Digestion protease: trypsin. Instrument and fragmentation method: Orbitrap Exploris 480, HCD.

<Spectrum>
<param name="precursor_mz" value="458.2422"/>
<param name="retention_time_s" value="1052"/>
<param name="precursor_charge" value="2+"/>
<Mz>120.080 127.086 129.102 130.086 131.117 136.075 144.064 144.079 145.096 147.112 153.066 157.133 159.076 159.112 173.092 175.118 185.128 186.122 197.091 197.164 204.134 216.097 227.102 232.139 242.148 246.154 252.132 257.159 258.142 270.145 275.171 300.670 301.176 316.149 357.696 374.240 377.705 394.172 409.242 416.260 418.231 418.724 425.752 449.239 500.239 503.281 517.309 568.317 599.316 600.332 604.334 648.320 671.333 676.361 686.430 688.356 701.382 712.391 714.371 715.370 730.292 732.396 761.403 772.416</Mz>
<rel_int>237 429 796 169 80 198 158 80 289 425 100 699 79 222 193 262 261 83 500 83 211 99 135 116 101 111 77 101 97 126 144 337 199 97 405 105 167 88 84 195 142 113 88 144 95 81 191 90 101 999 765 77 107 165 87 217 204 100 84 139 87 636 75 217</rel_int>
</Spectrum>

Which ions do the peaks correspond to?
ion	m/z
y1+	147.112
y2+	275.171
y3+	374.240
y4+	503.281
y5+	600.332
y5++	300.670
y6+	701.382
y7+	772.416
b1+	144.064
b3+	316.149
y1-H2O+	129.102
y1-NH3+	130.086
y2-H2O+	257.159
y2-NH3+	258.142
y7-H2O++	377.705
b2-H2O+	197.091
prec-H2O++	449.239
internal ATP-H2O	252.132
internal ATP	270.145

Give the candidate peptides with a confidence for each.
(+42.01)-TATPEVQK
Reliability: 0.99